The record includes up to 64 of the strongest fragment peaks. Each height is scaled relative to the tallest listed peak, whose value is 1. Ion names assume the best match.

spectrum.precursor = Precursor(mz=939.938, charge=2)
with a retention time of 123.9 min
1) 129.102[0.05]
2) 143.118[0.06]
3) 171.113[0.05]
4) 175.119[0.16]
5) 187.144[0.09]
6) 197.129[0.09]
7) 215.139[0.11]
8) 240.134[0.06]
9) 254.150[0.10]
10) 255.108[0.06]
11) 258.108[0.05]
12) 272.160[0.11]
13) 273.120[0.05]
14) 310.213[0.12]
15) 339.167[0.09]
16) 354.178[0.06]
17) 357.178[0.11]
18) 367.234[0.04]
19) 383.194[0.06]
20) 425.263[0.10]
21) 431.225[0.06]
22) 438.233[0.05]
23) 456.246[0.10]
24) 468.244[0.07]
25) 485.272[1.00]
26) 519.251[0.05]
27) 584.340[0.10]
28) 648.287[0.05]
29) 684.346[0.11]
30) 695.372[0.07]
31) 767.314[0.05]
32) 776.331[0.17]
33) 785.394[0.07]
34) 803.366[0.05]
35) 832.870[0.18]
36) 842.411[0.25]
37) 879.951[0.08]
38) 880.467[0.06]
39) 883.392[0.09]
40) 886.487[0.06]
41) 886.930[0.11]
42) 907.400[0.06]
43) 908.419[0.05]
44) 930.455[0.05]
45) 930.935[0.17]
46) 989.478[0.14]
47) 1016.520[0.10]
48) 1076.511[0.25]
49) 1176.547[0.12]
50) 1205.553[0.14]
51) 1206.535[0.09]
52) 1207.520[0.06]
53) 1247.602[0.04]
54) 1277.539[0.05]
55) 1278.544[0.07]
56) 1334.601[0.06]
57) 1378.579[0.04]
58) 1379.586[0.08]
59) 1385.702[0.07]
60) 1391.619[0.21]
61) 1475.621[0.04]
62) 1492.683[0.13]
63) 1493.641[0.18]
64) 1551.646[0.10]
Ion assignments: y1 (175.119), a2 (187.144), b2-H2O (197.129), b2 (215.139), b3-H2O (310.213), y3 (425.263), y6 (684.346), y14-H2O++ (767.314), y14++ (776.331), y7 (785.394), b7 (803.366), y15++ (832.870), y8 (842.411), y16++ (883.392), parent-H2O++ (930.935), y9 (989.478), y10 (1076.511), y11 (1205.553), y12 (1334.601), y13 (1391.619), y14 (1551.646)
Sequence: ITLC(cam)GEESFGTGSN(deam)HIR
Conf.: good
Modifications: carbamidomethylation on C4 and deamidation on N14
Theoretical neutral mass: 1877.8578 Da
Intensity explained: 40%
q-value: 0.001

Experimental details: Proteins were subjected to digestion with trypsin. Measured on Q Exactive (HCD).